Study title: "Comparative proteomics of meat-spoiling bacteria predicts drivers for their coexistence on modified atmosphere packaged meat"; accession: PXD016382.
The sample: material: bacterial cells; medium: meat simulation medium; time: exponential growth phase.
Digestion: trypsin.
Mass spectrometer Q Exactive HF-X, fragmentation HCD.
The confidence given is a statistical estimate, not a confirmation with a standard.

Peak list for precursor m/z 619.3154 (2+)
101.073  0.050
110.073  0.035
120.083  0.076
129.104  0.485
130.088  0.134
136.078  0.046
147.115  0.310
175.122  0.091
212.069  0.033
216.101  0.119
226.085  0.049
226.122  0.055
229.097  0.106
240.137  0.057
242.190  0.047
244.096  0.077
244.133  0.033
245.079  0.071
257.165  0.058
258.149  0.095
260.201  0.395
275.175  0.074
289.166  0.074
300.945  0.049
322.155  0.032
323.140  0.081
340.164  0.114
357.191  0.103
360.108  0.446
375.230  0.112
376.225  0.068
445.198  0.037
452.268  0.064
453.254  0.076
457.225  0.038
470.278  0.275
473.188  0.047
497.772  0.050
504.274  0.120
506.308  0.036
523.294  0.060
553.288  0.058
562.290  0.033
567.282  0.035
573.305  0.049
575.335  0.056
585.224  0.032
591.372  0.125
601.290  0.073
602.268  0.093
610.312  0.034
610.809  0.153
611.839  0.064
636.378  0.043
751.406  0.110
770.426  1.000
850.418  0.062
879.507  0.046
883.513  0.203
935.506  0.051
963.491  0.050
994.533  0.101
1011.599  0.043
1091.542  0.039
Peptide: NEDKDIFTQK (prob. 99%)
Molecular formula: C53H84N14O20 | Error: +14.2 ppm | Share of listed intensity explained: 31% | Bond coverage: 9 of 9 | Source protein: ABC transporter substrate-binding protein/permease (RAK27_05970, A0AAW9K7D5) | Measured neutral mass: 1236.616 Da
Peaks accounted for: 101.073 immonium Q; 120.083 immonium F; 129.104 y1-H2O+; 130.088 y1-NH3+; 147.115 y1+; 216.101 a2+; 226.085 b2-H2O+; 244.096 b2+; 257.165 y2-H2O+; 258.149 y2-NH3+; 275.175 y2+; 376.225 y3+; 497.772 y8++; 523.294 y4+; 553.288 y9-H2O++; 562.290 y9++; 585.224 b5-NH3+; 610.312 parent-H2O++; 636.378 y5+; 751.406 y6+; 879.507 y7+; 994.533 y8+